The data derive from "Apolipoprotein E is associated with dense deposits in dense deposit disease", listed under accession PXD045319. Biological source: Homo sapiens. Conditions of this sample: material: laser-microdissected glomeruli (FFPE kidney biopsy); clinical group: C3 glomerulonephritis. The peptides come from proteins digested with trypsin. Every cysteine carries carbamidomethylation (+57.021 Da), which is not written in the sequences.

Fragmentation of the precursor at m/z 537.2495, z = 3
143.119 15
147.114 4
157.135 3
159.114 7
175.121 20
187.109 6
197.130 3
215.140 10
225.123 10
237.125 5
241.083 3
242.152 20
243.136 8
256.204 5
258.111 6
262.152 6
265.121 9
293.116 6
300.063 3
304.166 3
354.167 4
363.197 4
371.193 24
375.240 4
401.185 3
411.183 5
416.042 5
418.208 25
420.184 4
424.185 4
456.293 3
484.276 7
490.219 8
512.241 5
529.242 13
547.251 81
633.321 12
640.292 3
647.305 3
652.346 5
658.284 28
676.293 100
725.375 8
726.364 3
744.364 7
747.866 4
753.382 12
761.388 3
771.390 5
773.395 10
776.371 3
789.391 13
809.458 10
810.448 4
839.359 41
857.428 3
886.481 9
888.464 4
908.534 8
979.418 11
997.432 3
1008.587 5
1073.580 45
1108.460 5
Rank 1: LQELEGTYEENER (prob. 0.99)
Mass error: -0.0 ppm
Share of listed intensity explained: 66%
From protein: Laminin subunit beta-2 (LAMB2, P55268)
Residues: 1752-1764
Stretches of unproven order: L1-Q2, G6-T7
Fragment matches: 676.29 y5, 547.25 y4, 839.36 y6, 658.28 y5-H2O, 418.21 y3, 371.19 b3, 175.12 y1, 242.15 b2, 529.24 y4-H2O, 753.38 b7-H2O, 979.42 y8-H2O, 215.14 int(EL-CO), 225.12 b2-NH3, 265.12 y4-H2O 2+, 490.22 y8-H2O 2+, 243.14 int(EL), 484.28 b4, 258.11 int(QE), 293.12 int(YE), 1108.46 y9-H2O, 411.18 y6-H2O 2+, 771.39 b7, 420.18 y6 2+, 354.17 b3-NH3, 997.43 y8, 304.17 y2, 401.19 y3-NH3